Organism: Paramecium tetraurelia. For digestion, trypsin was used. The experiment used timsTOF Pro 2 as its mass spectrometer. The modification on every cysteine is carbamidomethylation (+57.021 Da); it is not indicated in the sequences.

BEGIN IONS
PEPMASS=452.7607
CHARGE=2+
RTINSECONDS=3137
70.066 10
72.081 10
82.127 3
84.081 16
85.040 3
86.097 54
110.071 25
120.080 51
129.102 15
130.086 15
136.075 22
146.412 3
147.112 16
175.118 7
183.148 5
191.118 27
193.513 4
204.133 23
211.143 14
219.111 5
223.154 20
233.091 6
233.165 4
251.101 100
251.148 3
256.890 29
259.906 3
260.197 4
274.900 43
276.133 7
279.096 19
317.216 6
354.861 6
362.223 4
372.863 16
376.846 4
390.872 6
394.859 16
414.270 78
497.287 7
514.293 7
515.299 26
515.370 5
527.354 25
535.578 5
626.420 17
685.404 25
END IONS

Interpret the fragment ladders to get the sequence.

The precursor sits at m/z 452.7607 with charge 2+, so the neutral mass is 903.507 Da.

Reading from the C-terminal end, the y series starts at water plus a proton (19.018):
y1 147.112: +128.094 = K
y2 204.133: +57.021 = G
y3 317.216: +113.083 = L/I
y4 414.270: +97.054 = P
y5 527.354: +113.084 = L/I
y6 626.420: +99.066 = V
MH+ minus the last y ion: 278.09 = a gap that fits D + Y, or F + M, or M + M(+15.99) (order open)

So far the sequence reads <gap 278.09>VLPLGK, with masses in place of the unread parts. Each L may be isoleucine.

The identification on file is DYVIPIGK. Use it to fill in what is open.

- DY: calculated 278.090, observed 278.09
The peptide's calculated mass is 903.507 Da.

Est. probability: 0.99
Annotated peaks:
  70.066 immonium P
  72.081 immonium V
  84.081 immonium K-NH3
  86.097 immonium L/I
  129.102 y1-H2O
  130.086 y1-NH3
  136.075 immonium Y
  147.112 y1
  183.148 internal IP-CO
  204.133 y2
  211.143 internal IP
  251.101 a2
  279.096 b2
  317.216 y3
  414.270 y4
  527.354 y5
  626.420 y6